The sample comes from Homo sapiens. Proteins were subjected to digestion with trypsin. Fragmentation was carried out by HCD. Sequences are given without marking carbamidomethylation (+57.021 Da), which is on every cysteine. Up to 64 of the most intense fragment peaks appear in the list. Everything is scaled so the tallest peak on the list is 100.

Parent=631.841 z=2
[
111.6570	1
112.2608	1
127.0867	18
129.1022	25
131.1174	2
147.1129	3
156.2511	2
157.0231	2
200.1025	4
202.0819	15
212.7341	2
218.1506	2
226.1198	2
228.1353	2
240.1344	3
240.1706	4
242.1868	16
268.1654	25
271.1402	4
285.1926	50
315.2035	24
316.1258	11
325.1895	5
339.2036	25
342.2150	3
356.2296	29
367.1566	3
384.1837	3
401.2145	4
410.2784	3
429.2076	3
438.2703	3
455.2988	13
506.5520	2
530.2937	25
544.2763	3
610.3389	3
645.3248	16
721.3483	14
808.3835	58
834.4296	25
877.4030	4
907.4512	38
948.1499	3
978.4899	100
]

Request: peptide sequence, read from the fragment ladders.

The uncharged mass of the precursor at m/z 631.841 (2+) is 1261.667 Da.

y ions read from the C-terminal end; the starting point is water plus a proton (19.018):
y1 147.1129: +128.0951 = K
y2 218.1506: +71.0377 = A
y3 315.2035: +97.0529 = P
y5 530.2937: +215.0902 = a mass that would fit N + T, or Q + S
y6 645.3248: +115.0311 = D
y7 808.3835: +163.0587 = Y
y8 907.4512: +99.0677 = V
y9 978.4899: +71.0387 = A
The gap from the last y ion to the whole peptide (MH+) is 284.18, which corresponds to a mass that would fit K + R

From a start of one proton (1.007), the b ions read from the N-terminal end:
b2 285.1926: +284.1853 = a mass that would fit K + R
b3 356.2296: +71.0370 = A
b4 455.2988: +99.0692 = V
b? 834.4296: +379.1308 = an unread stretch

Between the cleavages of b 834.4296 and y 530.2937, by the precursor mass: 101.04 = T
Between the cleavages of b 834.4296 and y 315.2035, by the precursor mass: 114.05 = N

Combined: (284.1853 Da)AVYDTNPAK. These steps give only the mass of each gap.

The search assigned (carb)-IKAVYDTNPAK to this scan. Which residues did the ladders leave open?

(carb)-IK accounts for the 284.1853 gap (calc. 284.185).
Whole peptide: calculated 1261.667 Da, measured 1261.667.

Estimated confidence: 95%
Fragment assignments:
mz,ion
129.1022,a1
147.1129,y1
218.1506,y2
268.1654,b2-NH3
285.1926,b2
315.2035,y3
339.2036,b3-NH3
356.2296,b3
438.2703,b4-NH3
455.2988,b4
530.2937,y5
645.3248,y6
808.3835,y7
834.4296,b7
907.4512,y8
978.4899,y9